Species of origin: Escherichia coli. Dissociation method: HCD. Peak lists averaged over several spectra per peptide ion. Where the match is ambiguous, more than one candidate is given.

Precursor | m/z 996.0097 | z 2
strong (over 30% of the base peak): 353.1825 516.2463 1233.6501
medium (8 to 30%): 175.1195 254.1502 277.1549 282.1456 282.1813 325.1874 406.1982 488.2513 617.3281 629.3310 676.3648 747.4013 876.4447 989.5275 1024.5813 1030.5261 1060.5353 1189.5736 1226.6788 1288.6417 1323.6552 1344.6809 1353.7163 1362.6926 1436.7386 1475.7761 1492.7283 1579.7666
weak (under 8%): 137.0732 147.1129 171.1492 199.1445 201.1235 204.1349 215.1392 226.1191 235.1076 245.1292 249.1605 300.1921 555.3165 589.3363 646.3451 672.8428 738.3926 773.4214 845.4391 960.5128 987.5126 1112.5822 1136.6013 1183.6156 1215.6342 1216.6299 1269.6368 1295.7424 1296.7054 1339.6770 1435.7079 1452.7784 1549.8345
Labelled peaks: 147.1129 y1 +K, 204.1349 y2 +G, 589.3363 y5 +KEQ, 676.3648 y6 +S, 747.4013 y7 +A, 876.4447 y8 +E, 989.5275 y9 +I, 1136.6013 y10 +F, 1233.6501 y11 +P, 617.3281 y11²⁺, 1362.6926 y12 +E, 1475.7761 y13 +L, 738.3926 y13²⁺, 282.1456 b3 +Q[-17.0265]AV, 353.1825 b4 +A, 516.2463 b5 +Y, 629.3310 b6 +L, 1215.6342 y11-H2O, 1216.6299 y11-NH3, 1344.6809 y12-H2O, 672.8428 y12-H2O²⁺, 254.1502 a3, 325.1874 a4, 488.2513 a5, 235.1076 int(AY), 245.1292 int(PF), 249.1605 int(YL-CO), 277.1549 int(YL), 406.1982 int(YLE)
Sequence: Q[-17.0265]AVAYLEPFIEASKEQGK [secure]
Calculated monoisotopic mass: 1990.0048 Da | Protein: Methionine synthase (metH, P13009) | Position in protein: 727-744 | Stretches of unproven order: Q1-V3, K14-Q16